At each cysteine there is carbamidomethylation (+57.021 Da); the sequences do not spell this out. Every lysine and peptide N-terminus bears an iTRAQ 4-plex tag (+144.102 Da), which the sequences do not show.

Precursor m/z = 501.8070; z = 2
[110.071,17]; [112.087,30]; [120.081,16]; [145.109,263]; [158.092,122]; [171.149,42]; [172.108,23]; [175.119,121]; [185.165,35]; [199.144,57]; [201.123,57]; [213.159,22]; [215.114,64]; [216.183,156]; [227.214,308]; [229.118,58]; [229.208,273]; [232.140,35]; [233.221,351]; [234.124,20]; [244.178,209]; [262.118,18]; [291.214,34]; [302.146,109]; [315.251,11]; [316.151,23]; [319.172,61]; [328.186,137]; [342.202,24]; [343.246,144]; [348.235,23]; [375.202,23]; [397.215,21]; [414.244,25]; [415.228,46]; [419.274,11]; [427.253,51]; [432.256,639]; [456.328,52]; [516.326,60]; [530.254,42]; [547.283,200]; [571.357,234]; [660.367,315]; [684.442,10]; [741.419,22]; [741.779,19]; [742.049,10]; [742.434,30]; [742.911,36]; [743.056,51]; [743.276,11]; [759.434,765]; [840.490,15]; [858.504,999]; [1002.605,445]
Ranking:
- VVIDLSGR	99%
Mods: only the fixed ones
Chemical formula: C41[13C]3H79N12[15N]O13
Calculated mass: 1001.5991 Da
Mass error: +0.3 ppm
Matched intensity: 64%
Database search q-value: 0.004
From protein: Imidazoleglycerol-phosphate dehydratase (hisB, Q5F7D6)
Measured neutral mass: 1001.599 Da
Identified fragments: y1 175.119, y2 232.140, y3 319.172, y4 432.256, y5 547.283, y6 660.367, y7 759.434, b1 244.178, b2 343.246, b3 456.328, b4 571.357, b5 684.442, y1-NH3 158.092, y2-NH3 215.114, y3-NH3 302.146, y4-H2O 414.244, y4-NH3 415.228, y5-NH3 530.254, y7-H2O 741.419, a1 216.183, a2 315.251, prec 1002.605, internal VI-CO 185.165, internal LS 201.123, internal VI 213.159, internal ID 229.118, internal DLS 316.151, internal VID 328.186, internal IDL 342.202, imm(R-NH3) 112.087, whole tag 145.109

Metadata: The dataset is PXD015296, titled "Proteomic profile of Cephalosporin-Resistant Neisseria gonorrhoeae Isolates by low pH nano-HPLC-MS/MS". Derived from Neisseria gonorrhoeae. The digestion used trypsin. Acquisition instrument: Q Exactive.